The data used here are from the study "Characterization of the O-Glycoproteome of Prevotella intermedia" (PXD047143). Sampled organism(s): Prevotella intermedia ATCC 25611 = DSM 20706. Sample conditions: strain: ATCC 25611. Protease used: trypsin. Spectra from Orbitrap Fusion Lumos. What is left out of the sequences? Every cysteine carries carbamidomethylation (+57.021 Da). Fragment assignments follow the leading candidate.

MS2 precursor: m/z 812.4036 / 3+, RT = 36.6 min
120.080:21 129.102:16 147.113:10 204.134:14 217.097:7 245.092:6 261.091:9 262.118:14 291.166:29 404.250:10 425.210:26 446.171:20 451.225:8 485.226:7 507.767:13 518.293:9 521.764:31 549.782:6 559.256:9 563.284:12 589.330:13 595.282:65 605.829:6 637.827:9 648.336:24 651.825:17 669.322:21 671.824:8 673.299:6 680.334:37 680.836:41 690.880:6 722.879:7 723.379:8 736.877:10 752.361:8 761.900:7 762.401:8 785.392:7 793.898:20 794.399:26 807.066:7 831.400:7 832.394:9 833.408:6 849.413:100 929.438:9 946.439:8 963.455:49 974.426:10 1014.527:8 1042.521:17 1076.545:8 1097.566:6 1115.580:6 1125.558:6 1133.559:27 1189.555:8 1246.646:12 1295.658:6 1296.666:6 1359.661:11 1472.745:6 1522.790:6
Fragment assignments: 849.41 (y7), 425.21 (y7++), 1125.56 (y9 +YL), 563.28 (y9++), 669.32 (y6-NH3), 832.39 (y7-NH3), 120.08 (imm. F)
First choice: ALISLFEGMGYQYLYGPDIER
Conf.: 0.60
Close rivals: n/a